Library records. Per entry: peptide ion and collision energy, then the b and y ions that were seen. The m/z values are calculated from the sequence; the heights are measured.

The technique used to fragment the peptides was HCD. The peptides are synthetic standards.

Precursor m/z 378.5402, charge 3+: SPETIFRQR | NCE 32
175.119 ... 39 (y1)
185.092 ... 9 (b2)
230.143 ... 1 (y3++)
303.178 ... 9 (y2)
303.677 ... 5 (y4++)
360.219 ... 7 (y5++)
410.743 ... 61 (y6++)
475.264 ... 100 (y7++)
480.251 ... 3 (b8++)
523.791 ... 23 (y8++)
606.347 ... 3 (y4)
719.431 ... 1 (y5)
820.479 ... 1 (y6)

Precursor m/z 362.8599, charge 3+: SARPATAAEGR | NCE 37
158.092 ... 53 (b3++)
159.076 ... 17 (b2)
175.119 ... 99 (y1)
181.095 ... 7 (y3++)
232.140 ... 83 (y2)
252.132 ... 8 (y5++)
315.178 ... 54 (b3)
361.183 ... 53 (y3)
412.230 ... 5 (b4)
432.220 ... 100 (y4)
483.267 ... 40 (b5)
503.257 ... 33 (y5)
584.315 ... 20 (b6)
604.305 ... 5 (y6)
655.352 ... 12 (b7)
772.395 ... 7 (y8)

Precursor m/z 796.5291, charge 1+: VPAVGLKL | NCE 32
197.128 ... 26 (b2)
260.197 ... 56 (y2)
268.166 ... 100 (b3)
367.234 ... 27 (b4)
373.281 ... 11 (y3)
424.255 ... 39 (b5)
430.302 ... 54 (y4)
529.371 ... 44 (y5)
537.340 ... 75 (b6)
600.408 ... 12 (y6)
665.434 ... 48 (b7)
697.461 ... 63 (y7)

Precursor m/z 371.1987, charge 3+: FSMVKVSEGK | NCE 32
147.113 ... 49 (y1)
167.092 ... 6 (y3++)
204.134 ... 79 (y2)
235.108 ... 15 (b2)
324.190 ... 28 (y6++)
333.177 ... 18 (y3)
373.724 ... 27 (y7++)
420.209 ... 79 (y4)
439.244 ... 26 (y8++)
482.760 ... 56 (y9++)
519.277 ... 100 (y5)
647.372 ... 98 (y6)
746.441 ... 65 (y7)

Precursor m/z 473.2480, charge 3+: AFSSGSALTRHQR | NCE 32
175.119 ... 6 (y1)
219.113 ... 8 (b2)
303.178 ... 1 (y2)
306.145 ... 1 (b3)
349.196 ... 1 (y5++)
405.738 ... 1 (y6++)
440.236 ... 2 (y3)
484.773 ... 4 (y8++)
513.284 ... 11 (y9++)
556.800 ... 19 (y10++)
600.316 ... 100 (y11++)
673.850 ... 5 (y12++)